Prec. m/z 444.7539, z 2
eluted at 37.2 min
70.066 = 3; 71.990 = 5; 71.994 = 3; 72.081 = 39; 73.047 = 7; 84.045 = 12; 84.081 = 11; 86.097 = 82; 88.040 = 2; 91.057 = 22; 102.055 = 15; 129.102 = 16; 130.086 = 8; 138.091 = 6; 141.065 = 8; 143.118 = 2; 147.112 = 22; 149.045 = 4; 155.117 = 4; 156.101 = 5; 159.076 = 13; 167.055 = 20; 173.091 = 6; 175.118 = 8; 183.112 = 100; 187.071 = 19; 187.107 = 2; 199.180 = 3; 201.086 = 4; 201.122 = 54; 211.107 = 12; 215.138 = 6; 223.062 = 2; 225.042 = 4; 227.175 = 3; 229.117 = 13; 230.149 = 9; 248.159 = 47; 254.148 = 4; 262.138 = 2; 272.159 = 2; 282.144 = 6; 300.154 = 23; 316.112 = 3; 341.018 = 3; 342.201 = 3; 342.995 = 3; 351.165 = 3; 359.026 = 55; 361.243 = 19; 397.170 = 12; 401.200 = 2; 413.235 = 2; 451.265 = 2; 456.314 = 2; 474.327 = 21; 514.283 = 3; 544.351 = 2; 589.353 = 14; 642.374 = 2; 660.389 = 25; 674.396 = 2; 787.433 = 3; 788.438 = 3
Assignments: 86.097 [imm L/I] | 201.122 [a2] | 248.159 [y2] | 72.081 [imm V] | 660.389 [y6] | 300.154 [b3] | 147.112 [y1] | 474.327 [y4] | 187.071 [internal AD] | 361.243 [y3] | 129.102 [y1-H2O] | 102.055 [a1] | 589.353 [y5] | 229.117 [b2] | 159.076 [internal AD-CO] | 84.045 [imm E-H2O] | 211.107 [b2-H2O] | 397.170 [b4-H2O] | 84.081 [imm K-NH3] | 230.149 [y2-H2O] | 130.086 [y1-NH3] | 215.138 [internal LT] | 282.144 [b3-H2O] | 199.180 [internal LL-CO] | 342.201 [internal DLL] | 227.175 [internal LL] | 272.159 [a3] | 413.235 [internal ADLL] | 642.374 [y6-H2O] | 456.314 [y4-H2O] | 88.040 [imm D]
Proposed peptide: EVADLLTK (very high, 99%)
Monoisotopic mass: 887.4964 Da
Precursor error: -3.5 ppm
Matched intensity: 63%
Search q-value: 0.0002
Protein match: ACT domain-containing protein (NITMOv2_2302, A0A0K2GCP3)
Protein positions: 86-93
Organism: Nitrospira moscoviensis
Order not fixed by the main ion series: E1-V2

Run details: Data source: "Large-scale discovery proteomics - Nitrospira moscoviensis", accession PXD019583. Material from Nitrospira moscoviensis was analysed. Deep discovery proteomics of the nitrite-oxidizing bacterium Nitrospira moscoviensis grown on nitrite in a membrane bioreactor, to confirm expression of a genome-scale metabolic model. A soluble/whole-cell protein digest was split into 8 high pH reversed-phase fractions, and a membrane protein fraction was digested with five protease schemes; each was injected in duplicate. Experimental condition: run type: fraction series; strain: M-1; genome: NZ_CP011801.1; material: cells; medium: NOB mineral salts medium with nitrite; setting: membrane bioreactor, steady state; extract: soluble protein fraction, high pH reversed-phase fractionated; fraction: high pH fraction 2. The protease here was trypsin. The instrument used was Q Exactive.